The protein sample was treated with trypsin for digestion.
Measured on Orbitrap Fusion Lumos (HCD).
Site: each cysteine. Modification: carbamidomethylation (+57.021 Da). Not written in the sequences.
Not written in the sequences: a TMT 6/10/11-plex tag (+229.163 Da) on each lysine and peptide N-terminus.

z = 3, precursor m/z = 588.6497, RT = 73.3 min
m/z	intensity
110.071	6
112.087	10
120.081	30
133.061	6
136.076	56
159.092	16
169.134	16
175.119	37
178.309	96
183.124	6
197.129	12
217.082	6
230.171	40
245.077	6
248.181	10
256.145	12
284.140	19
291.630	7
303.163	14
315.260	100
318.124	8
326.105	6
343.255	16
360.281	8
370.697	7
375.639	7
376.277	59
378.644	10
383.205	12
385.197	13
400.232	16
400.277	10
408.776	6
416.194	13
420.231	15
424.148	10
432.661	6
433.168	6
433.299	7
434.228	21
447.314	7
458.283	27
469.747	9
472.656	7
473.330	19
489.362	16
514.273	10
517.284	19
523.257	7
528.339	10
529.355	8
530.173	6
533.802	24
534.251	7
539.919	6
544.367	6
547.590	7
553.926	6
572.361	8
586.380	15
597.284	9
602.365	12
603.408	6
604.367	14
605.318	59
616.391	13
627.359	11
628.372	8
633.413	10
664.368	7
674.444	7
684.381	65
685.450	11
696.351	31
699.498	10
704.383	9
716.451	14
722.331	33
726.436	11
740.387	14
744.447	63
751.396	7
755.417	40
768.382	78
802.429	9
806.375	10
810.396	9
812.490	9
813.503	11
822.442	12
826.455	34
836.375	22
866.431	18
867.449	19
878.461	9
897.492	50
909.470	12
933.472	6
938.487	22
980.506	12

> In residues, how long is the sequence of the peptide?
Residues: 14.

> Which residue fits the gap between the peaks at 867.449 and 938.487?
The two peaks differ by 71.038; this matches alanine (A), residue mass 71.037.

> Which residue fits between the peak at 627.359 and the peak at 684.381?
The interval measures 57.022 and matches glycine (G), residue mass 57.021.

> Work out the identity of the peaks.
175.12 y1+ +R | 400.23 y3+ +PQ | 514.27 y4+ +N | 627.36 y5+ +I | 684.38 y6+ +G | 755.42 y7+ +A | 826.46 y8+ +A | 897.49 y9+ +A | 343.26 b1+ +L | 458.28 b2+ +D | 605.32 b3+ +M(ox) | 768.38 b4+ +Y | 867.45 b5+ +V | 938.49 b6+ +A | 383.21 y3-NH3+ | 704.38 b4-CH4SO+ | 315.26 a1+ | 740.39 a4+ | 112.09 immonium R-NH3 | 136.08 immonium Y | 230.17 tag ion

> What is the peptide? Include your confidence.
LDM(ox)YVAAAGINPQR
Chance of being right: 0.99

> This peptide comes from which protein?
NAD-dependent malic enzyme 2, mitochondrial (NAD-ME2, Q8L7K9), residues 208 to 221; number of other genes with the same peptide: 3.

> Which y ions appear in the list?
y1, y3, y4, y5, y6, y7, y8 and y9.

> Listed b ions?
b1, b2, b3, b4, b5 and b6.

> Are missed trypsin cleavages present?
Zero missed sites.